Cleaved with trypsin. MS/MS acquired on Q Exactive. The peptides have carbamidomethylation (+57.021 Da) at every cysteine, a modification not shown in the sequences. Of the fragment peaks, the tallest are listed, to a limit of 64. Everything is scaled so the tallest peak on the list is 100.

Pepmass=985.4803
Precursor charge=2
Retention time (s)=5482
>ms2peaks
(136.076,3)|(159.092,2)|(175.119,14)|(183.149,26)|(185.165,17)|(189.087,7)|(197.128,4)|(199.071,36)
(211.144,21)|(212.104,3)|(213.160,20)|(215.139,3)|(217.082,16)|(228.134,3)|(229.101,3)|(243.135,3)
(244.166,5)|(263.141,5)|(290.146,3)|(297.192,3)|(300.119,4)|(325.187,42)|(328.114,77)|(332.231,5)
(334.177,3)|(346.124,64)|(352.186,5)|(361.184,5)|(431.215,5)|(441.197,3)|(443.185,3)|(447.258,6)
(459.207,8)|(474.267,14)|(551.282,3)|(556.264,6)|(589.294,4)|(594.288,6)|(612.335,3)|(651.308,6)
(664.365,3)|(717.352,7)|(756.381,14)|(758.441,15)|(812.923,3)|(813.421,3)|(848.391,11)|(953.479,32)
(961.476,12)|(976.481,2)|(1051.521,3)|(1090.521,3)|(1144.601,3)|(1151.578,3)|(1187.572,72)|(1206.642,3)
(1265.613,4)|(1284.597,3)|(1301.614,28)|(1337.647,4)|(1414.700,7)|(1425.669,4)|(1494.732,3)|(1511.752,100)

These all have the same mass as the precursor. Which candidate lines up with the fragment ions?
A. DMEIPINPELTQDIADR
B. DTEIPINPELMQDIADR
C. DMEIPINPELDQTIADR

Best fit: B
Matching the b and y ions to the spectrum gives 6 for A, 21 for B and 4 for C.

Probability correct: 99%
Fragment ions: 175.119 is y1; 183.149 is int. IP-CO; 189.087 is a2; 199.071 is b2-H2O; 211.144 is int. IP; 212.104 is int. NP; 215.139 is int. EI-CO; 217.082 is b2; 228.134 is int. IN; 243.135 is int. EI; 290.146 is y2; 325.187 is int. PIN; 328.114 is b3-H2O; 346.124 is b3; 361.184 is y3; 431.215 is a4; 441.197 is b4-H2O; 459.207 is b4; 474.267 is y4; 551.282 is int. PINPE; 556.264 is b5; 589.294 is y5; 594.288 is y10^2; 651.308 is y11^2; 664.365 is int. PINPEL; 717.352 is y6; 756.381 is y13^2; 812.923 is y14^2; 813.421 is y14^2 iso1; 848.391 is y7; 961.476 is y8; 976.481 is p-H2O^2; 1090.521 is y9; 1187.572 is y10; 1284.597 is y11-NH3; 1301.614 is y11; 1414.700 is y12; 1494.732 is y13-NH3; 1511.752 is y13